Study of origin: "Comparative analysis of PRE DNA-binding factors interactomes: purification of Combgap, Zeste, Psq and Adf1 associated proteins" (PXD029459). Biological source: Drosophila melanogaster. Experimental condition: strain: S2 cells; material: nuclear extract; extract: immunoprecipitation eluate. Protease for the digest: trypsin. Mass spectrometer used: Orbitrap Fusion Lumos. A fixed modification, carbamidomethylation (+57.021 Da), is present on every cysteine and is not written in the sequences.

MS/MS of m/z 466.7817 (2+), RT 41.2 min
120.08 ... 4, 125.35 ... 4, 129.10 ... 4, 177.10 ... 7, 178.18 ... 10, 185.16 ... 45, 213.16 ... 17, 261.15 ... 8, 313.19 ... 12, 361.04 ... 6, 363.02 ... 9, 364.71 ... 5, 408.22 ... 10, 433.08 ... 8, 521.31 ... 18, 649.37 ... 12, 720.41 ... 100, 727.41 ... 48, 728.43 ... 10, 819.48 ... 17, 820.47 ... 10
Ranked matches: {"LVAQLFNK": "99%"}
Molecular formula: C44H73N11O11
Calculated mass: 931.5491 Da
Mass error: -0.3 ppm
Cleavages seen: 6 of 7
Protein match: LD24646p (pch2, Q8SX76)
Matched peaks:
- 720.41: y6
- 185.16: a2
- 521.31: y4
- 213.16: b2
- 819.48: y7
- 313.19: int. AQL
- 649.37: y5
- 408.22: y3
- 261.15: y2
- 129.10: y1-H2O
- 120.08: imm(F)